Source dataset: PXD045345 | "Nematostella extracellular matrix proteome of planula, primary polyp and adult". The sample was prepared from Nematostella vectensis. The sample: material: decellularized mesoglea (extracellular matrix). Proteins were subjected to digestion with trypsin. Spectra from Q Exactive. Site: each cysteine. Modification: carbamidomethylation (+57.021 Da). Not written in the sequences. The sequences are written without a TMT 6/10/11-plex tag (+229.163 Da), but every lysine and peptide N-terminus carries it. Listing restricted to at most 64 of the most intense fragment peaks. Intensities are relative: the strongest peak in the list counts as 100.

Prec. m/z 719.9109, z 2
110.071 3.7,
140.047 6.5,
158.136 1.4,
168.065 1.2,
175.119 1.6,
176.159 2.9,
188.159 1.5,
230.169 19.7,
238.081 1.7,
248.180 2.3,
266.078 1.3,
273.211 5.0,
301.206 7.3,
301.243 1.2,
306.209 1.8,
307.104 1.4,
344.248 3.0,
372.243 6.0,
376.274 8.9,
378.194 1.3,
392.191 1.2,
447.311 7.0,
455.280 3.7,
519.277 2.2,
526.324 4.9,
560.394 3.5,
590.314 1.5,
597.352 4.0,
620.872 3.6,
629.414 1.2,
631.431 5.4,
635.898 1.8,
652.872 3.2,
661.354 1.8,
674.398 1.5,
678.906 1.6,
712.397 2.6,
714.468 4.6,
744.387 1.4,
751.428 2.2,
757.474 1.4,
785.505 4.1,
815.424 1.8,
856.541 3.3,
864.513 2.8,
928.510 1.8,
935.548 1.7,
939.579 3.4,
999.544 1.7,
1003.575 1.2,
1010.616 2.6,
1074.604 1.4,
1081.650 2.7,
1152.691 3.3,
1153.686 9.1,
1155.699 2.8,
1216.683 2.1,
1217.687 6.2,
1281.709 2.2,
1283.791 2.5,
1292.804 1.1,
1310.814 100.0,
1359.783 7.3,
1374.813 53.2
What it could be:
1. AAM(+15.99)AAM(+15.99)ALAK (very likely, 90%)
Chemical formula: C56[13C]8H113N13[15N]2O17S2; Theoretical neutral mass: 1437.8089 Da; Share of listed intensity explained: 28%; Source protein: Uncharacterized protein (NEMVEDRAFT_v1g233699, A7SXL2); Residues: 32-41; Protein's organism: Nematostella vectensis
Ions assigned:
- tag ion, 230.17
- a1, 273.21
- b1, 301.21
- a2, 344.25
- b2, 372.24
- y1, 376.27
- y2, 447.31
- b3-64, 455.28
- b3, 519.28
- y3, 560.39
- b4, 590.31
- b5-64, 597.35
- y4, 631.43
- b5, 661.35
- y5-64, 714.47
- b6-64, 744.39
- y6-64, 785.51
- b7-64, 815.42
- y7-64, 856.54
- b8-64, 928.51
- b9-64, 999.54
- y8-64, 1003.58